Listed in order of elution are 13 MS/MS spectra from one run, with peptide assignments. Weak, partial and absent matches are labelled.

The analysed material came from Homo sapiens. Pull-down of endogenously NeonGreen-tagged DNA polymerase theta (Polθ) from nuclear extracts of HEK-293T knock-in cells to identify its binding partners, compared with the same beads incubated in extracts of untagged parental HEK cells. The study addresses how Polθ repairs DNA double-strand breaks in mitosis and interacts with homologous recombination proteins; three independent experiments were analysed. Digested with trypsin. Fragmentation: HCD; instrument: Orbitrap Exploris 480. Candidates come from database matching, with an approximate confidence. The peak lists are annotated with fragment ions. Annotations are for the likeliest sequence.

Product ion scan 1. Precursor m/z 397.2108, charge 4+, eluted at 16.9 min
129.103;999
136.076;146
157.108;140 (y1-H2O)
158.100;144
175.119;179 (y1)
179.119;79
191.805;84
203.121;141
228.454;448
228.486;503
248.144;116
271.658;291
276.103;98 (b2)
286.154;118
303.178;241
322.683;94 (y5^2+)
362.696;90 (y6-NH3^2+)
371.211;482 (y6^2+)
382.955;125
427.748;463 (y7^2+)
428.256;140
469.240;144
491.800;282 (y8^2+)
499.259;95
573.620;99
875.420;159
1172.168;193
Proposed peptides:
#1 M[Oxidation]QNDVKLPQGQRR (very high, 99%)
Modifications: oxidation on M1
Residues the ladder does not order: M1-Q2, N3-V5, Q9-R12

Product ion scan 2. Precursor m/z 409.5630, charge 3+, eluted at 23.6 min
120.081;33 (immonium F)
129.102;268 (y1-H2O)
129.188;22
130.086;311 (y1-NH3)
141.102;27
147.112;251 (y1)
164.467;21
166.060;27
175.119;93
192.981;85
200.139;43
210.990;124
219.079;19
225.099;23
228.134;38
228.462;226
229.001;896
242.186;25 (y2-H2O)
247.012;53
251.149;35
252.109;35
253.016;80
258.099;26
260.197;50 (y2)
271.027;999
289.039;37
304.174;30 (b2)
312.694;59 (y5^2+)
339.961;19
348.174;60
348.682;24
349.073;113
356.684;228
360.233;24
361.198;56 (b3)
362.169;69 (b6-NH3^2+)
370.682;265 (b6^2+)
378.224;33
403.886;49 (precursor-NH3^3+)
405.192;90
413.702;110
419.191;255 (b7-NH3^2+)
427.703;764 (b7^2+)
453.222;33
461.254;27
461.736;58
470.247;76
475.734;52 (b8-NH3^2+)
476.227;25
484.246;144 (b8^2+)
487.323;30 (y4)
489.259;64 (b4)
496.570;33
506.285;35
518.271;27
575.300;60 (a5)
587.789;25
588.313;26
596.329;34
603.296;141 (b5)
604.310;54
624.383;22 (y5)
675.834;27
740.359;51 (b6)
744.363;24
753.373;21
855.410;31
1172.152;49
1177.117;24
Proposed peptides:
#1 RFGQNHNLLK (very high, 99%)
Modifications: none
Residues the ladder does not order: R1-F2

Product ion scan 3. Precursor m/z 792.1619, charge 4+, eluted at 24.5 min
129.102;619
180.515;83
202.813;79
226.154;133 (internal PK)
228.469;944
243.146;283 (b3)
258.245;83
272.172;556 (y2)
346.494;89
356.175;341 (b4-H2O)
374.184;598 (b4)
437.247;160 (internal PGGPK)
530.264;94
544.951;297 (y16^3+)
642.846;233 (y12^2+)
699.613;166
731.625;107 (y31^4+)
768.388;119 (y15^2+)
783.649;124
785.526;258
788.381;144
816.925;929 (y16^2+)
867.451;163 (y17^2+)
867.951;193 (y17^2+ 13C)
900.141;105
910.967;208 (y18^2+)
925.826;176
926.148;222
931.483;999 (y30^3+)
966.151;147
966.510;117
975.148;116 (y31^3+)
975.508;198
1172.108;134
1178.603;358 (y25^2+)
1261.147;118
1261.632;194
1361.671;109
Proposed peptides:
#1 GGKMPGGPKPGGGPGLSTPGGHPKPPHRGGGEPR (high, 90%)
Modifications: none
Residues the ladder does not order: G1-K3, P5-K9, P10-L16, G20-H22, P23-E32, P33-R34

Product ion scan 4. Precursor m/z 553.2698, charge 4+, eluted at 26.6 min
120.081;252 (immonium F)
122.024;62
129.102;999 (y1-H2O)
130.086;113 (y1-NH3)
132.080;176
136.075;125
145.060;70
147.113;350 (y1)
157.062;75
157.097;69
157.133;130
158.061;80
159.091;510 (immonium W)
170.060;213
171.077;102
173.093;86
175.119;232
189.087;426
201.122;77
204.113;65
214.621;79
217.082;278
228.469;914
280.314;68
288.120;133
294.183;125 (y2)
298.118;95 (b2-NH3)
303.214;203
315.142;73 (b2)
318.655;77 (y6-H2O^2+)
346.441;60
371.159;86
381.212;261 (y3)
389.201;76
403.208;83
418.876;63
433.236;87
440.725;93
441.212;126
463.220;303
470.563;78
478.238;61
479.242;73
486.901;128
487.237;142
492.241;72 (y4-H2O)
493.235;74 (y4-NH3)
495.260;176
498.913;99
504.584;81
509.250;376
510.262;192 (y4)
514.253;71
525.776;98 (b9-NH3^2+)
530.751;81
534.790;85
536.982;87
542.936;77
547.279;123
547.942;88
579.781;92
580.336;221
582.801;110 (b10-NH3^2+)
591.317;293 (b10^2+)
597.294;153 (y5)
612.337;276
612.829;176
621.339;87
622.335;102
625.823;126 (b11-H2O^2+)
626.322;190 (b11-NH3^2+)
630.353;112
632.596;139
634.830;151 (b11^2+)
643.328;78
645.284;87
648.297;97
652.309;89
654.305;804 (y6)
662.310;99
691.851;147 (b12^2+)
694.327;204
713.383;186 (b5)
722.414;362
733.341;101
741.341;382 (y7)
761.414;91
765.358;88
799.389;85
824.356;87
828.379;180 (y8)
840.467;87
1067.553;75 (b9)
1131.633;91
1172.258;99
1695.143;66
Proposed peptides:
#1 WQNRKPLSGNSNSSGSESFK (very high, 99%)
Modifications: none
Residues the ladder does not order: W1-Q2, N3-K5, P6-G9

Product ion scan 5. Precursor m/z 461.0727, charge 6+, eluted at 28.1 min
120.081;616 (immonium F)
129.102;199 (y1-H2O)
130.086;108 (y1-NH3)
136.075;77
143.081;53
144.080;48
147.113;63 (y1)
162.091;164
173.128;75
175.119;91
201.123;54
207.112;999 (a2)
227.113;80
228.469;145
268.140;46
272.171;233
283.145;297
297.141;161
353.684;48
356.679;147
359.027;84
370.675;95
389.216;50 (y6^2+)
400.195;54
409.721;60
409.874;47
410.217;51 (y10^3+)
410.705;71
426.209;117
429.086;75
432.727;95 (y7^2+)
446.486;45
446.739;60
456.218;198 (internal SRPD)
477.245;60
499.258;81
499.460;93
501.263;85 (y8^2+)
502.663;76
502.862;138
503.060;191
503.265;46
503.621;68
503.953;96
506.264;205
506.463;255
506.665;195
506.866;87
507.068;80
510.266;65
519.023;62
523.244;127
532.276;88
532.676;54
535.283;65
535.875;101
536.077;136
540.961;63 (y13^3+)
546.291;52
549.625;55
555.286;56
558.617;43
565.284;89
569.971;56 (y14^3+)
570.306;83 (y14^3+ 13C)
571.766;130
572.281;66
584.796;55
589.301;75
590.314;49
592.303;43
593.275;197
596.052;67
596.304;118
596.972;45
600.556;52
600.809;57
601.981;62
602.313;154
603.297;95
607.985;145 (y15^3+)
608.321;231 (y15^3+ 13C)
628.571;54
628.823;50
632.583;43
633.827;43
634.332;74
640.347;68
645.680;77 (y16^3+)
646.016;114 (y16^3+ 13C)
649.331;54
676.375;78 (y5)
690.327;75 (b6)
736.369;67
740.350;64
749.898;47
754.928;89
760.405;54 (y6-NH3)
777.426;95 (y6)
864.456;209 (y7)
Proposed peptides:
#1 SFSRPDHLNSHVRQVHSTERPFK (very high, 99%)
Modifications: none
Residues the ladder does not order: S1-D6, H11-R13, Q14-V15, E19-F22

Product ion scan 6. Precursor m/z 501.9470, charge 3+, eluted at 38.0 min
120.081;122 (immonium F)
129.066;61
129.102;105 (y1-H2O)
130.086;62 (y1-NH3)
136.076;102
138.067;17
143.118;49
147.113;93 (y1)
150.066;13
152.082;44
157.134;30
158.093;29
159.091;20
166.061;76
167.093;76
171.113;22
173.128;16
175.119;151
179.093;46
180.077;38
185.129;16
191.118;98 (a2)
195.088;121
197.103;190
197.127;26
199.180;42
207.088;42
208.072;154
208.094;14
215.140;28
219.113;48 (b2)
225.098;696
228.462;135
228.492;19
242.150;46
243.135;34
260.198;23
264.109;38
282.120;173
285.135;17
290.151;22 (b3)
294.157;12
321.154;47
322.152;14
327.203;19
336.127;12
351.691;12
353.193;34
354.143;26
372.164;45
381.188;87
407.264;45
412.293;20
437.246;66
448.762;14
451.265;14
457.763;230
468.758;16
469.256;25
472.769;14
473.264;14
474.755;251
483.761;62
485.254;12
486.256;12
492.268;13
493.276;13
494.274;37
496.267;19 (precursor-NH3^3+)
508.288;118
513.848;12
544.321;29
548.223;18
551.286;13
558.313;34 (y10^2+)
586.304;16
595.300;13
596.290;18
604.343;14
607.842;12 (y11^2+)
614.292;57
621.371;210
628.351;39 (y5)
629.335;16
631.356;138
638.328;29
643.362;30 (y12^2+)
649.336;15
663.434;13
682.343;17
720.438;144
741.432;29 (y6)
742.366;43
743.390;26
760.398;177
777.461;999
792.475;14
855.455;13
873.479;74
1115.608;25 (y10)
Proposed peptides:
#1 AFAVSSSLITHSRK (high, 90%)
Modifications: none
Residues the ladder does not order: A1-F2, S5-L8, T10-R13

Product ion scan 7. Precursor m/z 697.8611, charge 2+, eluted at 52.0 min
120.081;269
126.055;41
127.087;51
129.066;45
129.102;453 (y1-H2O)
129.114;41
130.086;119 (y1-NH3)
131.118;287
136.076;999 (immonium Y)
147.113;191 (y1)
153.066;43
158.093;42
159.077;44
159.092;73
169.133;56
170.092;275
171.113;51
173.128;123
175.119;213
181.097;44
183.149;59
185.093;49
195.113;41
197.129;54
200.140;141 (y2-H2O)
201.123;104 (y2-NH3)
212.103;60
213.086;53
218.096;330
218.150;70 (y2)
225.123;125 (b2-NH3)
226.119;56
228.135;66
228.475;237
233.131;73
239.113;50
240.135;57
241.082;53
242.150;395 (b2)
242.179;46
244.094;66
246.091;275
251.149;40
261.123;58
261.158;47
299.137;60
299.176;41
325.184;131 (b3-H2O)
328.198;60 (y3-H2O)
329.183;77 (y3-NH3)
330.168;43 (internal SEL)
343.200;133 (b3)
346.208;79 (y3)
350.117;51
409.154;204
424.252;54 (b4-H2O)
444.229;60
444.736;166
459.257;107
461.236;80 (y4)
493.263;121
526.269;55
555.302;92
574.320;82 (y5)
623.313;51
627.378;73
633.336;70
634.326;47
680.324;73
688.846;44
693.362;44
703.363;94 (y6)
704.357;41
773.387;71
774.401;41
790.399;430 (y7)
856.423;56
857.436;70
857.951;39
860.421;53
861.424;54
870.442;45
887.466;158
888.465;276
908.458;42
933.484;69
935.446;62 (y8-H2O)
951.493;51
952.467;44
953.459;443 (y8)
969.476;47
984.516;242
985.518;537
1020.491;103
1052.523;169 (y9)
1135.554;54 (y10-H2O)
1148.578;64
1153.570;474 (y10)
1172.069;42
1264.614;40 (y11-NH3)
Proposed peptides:
#1 LQTVYSELDQAK (very high, 99%)
Modifications: none
Residues the ladder does not order: L1-Q2

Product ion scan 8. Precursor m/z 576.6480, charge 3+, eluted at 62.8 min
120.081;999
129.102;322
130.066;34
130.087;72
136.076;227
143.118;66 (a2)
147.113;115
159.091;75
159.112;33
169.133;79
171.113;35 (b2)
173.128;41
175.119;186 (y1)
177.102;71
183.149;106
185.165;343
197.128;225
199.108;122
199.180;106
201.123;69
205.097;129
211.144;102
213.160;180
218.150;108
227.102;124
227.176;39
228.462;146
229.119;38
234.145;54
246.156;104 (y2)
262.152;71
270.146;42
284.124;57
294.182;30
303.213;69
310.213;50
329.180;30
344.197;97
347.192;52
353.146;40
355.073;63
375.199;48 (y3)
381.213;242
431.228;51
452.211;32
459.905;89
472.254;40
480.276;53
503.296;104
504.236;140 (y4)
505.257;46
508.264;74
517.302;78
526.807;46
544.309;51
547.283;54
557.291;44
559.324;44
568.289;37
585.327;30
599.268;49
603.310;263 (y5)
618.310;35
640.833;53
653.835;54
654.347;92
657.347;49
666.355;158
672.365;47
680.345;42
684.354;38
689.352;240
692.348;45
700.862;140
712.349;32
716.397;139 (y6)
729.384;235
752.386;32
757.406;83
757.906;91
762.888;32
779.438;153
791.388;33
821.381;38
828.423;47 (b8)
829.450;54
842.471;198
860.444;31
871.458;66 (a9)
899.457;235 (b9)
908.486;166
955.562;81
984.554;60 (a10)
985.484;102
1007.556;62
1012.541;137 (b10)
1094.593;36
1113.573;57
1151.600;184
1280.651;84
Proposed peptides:
#1 GLTEREAAALIVEEAR (high, 90%)
Modifications: none
Residues the ladder does not order: G1-L2, T3-A8

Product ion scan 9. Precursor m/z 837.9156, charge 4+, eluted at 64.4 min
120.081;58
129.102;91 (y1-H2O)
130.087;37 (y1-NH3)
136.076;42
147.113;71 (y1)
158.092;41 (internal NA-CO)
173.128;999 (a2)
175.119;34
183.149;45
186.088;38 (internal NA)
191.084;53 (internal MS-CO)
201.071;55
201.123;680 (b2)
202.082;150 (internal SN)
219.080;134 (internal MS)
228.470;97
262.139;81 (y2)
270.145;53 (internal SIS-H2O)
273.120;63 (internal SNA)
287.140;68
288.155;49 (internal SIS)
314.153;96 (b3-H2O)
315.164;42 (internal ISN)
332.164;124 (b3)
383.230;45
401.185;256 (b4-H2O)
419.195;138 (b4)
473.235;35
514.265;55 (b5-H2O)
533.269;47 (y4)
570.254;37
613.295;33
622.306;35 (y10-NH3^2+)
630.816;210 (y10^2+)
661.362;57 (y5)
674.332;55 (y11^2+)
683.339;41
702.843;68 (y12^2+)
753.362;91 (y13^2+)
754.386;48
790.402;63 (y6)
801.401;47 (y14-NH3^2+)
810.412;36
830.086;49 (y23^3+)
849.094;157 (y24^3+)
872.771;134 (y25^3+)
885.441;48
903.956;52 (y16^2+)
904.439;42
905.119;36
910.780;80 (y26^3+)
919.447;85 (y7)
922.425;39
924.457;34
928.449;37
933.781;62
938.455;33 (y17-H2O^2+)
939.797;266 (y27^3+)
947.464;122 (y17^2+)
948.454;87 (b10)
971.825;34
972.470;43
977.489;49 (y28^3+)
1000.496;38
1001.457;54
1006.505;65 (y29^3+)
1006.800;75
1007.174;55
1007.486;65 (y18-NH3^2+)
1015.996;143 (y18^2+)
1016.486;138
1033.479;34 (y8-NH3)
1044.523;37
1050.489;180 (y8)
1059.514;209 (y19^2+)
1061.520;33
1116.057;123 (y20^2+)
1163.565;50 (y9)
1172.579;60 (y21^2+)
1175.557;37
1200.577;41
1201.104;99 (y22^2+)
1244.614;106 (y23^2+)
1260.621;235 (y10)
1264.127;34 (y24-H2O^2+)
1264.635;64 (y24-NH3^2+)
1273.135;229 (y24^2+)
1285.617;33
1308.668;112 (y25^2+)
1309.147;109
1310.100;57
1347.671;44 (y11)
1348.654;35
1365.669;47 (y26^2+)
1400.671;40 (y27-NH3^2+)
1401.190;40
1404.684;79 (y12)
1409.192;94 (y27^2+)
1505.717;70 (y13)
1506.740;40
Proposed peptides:
#1 SLMSISNAGSGLLSHSSTLTGSPIMEEKRDDK (very high, 99%)
Modifications: none
Residues the ladder does not order: S1-L2, S17-L19, R29-D30

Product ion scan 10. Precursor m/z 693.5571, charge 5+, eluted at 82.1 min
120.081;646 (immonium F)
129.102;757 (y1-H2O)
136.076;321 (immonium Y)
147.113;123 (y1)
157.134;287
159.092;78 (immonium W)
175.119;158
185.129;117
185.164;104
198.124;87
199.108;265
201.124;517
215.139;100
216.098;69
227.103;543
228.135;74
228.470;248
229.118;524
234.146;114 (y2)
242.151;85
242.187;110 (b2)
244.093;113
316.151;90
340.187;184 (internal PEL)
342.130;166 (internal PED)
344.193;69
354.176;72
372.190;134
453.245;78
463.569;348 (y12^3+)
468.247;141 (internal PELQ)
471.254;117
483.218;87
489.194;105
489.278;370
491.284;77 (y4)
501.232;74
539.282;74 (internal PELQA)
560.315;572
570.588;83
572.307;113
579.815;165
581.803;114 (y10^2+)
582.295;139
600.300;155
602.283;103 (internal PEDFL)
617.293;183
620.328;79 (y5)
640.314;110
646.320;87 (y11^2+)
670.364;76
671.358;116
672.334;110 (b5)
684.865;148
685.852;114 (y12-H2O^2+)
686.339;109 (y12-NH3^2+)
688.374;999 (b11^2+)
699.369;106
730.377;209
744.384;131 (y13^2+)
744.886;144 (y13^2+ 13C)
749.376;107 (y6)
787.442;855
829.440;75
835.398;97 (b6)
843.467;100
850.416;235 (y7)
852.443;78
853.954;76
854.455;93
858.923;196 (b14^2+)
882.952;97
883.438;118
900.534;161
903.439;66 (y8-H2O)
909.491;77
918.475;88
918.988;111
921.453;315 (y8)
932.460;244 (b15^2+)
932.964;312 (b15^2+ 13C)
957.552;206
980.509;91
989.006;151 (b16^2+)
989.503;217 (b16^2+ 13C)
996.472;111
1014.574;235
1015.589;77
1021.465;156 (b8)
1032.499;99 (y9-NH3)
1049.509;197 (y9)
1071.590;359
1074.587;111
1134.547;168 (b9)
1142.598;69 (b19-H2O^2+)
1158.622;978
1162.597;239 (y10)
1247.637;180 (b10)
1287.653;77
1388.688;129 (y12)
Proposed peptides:
#1 IKWDEYGEIIKPEDFLVPELQATEEEKSK (very high, 99%)
Modifications: none
Residues the ladder does not order: I1-K2, W3-E5, G7-E8, P12-D14, E26-K27

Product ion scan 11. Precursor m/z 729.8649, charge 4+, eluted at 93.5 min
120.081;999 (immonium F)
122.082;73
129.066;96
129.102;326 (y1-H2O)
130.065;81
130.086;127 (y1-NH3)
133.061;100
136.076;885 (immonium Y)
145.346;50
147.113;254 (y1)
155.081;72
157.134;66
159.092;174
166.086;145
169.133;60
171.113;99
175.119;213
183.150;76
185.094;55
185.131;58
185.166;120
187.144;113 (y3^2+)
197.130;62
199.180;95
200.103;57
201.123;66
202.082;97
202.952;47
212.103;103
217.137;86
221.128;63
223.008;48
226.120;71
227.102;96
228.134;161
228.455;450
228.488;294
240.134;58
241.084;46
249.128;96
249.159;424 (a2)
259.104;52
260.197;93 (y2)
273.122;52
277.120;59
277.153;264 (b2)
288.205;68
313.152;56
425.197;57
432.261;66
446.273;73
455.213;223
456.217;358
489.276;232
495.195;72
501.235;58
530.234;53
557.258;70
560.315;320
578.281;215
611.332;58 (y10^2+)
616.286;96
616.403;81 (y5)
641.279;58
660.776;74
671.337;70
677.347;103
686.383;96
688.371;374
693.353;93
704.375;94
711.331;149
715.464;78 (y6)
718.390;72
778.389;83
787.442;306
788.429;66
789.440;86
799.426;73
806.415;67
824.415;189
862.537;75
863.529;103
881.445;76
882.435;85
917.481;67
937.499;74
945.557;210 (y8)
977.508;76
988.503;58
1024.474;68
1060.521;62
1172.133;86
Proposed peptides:
#1 YLVMDEADRILNM[Oxidation]DFETEVDKILK (low, 45%)
#2 YLVM[Oxidation]DEADRILNMDFETEVDKILK (low, 45%)
Localization is not certain.

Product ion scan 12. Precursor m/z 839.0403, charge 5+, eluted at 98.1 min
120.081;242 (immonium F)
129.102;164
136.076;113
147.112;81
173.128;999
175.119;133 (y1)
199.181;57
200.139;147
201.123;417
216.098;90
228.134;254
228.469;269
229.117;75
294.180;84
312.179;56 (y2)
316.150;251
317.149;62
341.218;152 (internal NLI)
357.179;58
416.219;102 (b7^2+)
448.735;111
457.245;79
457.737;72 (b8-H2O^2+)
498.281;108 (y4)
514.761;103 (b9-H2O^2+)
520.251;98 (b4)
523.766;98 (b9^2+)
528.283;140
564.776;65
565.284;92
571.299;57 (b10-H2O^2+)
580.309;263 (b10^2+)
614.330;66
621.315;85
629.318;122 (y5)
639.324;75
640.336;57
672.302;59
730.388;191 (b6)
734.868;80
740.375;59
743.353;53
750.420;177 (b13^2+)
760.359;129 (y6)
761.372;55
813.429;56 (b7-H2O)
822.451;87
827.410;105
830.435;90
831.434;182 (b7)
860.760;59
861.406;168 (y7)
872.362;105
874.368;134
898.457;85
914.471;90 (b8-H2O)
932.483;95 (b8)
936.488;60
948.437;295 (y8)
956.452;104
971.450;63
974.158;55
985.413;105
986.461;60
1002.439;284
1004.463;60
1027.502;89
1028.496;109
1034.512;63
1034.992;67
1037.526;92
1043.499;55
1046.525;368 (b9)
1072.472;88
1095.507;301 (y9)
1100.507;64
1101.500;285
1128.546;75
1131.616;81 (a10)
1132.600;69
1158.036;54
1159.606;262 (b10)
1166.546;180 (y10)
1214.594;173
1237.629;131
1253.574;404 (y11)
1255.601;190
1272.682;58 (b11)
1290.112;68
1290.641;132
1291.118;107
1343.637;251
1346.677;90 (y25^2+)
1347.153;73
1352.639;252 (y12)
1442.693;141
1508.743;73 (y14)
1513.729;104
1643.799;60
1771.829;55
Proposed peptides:
#1 ERFSPLTTNLINLLAENGRLSNTQGVVSAFSTMMSVHR (high, 90%)
Modifications: none
Residues the ladder does not order: E1-S4, P5-L6, N12-L13, L14-Q24, G25-V26, S35-V36
Probably co-isolated: FATGITPFEFENMAESTGMYLR, charge 3, m/z 838.06; its peaks: y5 639.32, y6 740.38, y7 827.41, y8 956.45

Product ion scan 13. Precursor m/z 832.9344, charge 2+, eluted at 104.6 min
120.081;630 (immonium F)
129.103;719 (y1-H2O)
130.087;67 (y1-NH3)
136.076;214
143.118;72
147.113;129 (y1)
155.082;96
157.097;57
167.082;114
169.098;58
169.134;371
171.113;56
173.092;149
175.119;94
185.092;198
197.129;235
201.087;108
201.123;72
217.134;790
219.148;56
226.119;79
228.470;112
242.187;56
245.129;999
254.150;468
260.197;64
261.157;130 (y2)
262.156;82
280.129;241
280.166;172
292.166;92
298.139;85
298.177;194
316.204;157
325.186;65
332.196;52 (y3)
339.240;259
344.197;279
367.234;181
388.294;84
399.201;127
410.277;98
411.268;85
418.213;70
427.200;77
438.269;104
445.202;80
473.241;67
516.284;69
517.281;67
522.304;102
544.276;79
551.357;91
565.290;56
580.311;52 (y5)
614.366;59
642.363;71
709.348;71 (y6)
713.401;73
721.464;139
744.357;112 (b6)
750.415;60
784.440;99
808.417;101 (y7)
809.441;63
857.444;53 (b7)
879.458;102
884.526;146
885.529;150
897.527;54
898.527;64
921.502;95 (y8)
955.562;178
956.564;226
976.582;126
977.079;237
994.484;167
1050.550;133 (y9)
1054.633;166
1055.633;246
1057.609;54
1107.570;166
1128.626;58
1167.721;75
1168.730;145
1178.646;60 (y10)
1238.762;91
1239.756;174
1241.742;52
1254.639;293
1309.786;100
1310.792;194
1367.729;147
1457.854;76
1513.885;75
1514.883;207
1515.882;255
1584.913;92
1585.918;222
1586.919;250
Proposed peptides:
#1 [Gln->pyro-Glu]-QDFLKEIVETFANK (high, 90%)
Modifications: cyclisation to pyroglutamate on the N-terminus
Residues the ladder does not order: Q1-L4, T10-F11
Probably co-isolated: EAPFVPVGIAGFAAIVAYGLYKLK, charge 3, m/z 832.15; its peaks: b2 201.09, y2 260.20, b3 298.14, y3 388.29, b5 544.28, y4 551.36, y6 721.46, y7 884.53, y8 955.56, y9 1054.63, y10 1167.72, y11 1238.76, y12 1309.79, y14 1513.89, y15 1584.91